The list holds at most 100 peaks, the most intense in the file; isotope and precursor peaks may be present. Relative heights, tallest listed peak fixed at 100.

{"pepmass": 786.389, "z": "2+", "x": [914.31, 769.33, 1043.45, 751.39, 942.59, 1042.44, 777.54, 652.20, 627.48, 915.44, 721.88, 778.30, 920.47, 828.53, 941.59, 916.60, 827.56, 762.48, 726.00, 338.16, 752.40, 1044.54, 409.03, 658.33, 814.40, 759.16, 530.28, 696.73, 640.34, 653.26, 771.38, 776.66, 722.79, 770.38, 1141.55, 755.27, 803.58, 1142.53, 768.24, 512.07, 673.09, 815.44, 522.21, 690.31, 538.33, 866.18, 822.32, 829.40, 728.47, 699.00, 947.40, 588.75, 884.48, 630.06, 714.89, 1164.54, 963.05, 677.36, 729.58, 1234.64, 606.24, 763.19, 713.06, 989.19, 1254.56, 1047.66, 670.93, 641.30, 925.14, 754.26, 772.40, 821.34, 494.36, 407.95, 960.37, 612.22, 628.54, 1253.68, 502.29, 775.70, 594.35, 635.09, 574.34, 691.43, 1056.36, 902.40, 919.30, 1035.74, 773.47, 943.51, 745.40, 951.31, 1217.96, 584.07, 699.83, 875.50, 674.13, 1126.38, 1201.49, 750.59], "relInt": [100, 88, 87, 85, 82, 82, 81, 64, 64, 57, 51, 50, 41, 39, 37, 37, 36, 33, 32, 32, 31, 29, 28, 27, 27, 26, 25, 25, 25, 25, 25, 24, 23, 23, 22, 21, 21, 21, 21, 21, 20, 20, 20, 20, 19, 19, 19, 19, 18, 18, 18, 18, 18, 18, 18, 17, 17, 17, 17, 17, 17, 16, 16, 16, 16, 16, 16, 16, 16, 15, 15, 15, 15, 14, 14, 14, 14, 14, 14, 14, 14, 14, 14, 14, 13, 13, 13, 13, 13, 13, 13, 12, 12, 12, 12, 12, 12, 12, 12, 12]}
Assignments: 338.16: y2 +YR | 538.33: y4 +EA | 652.20: y5 +N | 751.39: y6 +V | 914.31: y7 +Y | 1042.44: y8 +Q | 1141.55: y9 +V | 530.28: b5 | 658.33: b6 +Q | 821.34: b7 +Y | 920.47: b8 +V | 1234.64: b11 +NEA | 640.34: b6-H2O | 902.40: b8-H2O | 502.29: a5 | 777.54: prec-H2O(2+) | 653.26: y5 iso1 | 752.40: y6 iso1 | 915.44: y7 iso1
Peptide call: ITDTVQYVNEAYR
Reliability: 99%
PTMs: none; Formula: C69H106N18O24; Monoisotopic mass: 1570.7627 Da; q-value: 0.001; Observed mass: 1570.763 Da; Termini: one end was not made by the enzyme; Order not shown by the fragments: I1-T4, E10-A11, Y12-R13

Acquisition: Sample species: Ceratopteris richardii. Sample details: run type: fraction series; material: frond extract; extract: native extract, size exclusion chromatography. The protease here was trypsin. Analysis was carried out on Orbitrap Fusion. Expect fragment mass errors of up to 0.5 m/z.